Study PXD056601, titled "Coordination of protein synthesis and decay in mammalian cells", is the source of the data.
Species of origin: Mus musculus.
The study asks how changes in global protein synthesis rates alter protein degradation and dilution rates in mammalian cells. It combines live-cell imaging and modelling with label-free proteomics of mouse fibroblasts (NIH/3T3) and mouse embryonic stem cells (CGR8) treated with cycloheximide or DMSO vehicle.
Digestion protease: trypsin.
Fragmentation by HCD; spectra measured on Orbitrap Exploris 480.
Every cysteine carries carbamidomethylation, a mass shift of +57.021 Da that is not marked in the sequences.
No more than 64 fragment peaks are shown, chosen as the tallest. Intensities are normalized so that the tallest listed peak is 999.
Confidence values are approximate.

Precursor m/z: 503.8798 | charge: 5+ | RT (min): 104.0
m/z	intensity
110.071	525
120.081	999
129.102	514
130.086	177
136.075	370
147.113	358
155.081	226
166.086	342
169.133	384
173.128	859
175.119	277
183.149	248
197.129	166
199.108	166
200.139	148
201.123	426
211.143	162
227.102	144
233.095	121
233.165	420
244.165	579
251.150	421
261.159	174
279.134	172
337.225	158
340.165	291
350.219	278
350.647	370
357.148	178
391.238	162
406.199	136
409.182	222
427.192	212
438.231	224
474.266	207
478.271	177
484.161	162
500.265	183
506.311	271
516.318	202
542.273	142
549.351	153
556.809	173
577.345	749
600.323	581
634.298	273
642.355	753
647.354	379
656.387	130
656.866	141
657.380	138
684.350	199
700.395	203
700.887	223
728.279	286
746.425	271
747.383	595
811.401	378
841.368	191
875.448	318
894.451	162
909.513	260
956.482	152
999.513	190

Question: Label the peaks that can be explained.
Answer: 147.11 (y1+ +K); 244.17 (y2+ +P); 391.24 (y3+ +F); 656.39 (y5+ +HK); 500.27 (y8++ +DDL); 556.81 (y9++ +L); 600.32 (y10++ +S); 656.87 (y11++ +L); 251.15 (b2+ +LH); 350.22 (b3+ +V); 506.31 (b5+ +VG); 577.35 (b6+ +A); 129.10 (y1-H2O+); 130.09 (y1-NH3+); 549.35 (a6+); 427.19 (int PGGQS); 110.07 (imm H); 120.08 (imm F)

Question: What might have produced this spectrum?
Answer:
  LHVVGAPGGQSLSLSLDDLHKFPK (99%)

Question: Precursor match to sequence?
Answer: Theory gives m/z 503.8792; the error is then +1.3 ppm.

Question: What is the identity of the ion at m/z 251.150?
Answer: m/z 251.150, ion b2+, the first 2 residues (LH), charge 1+.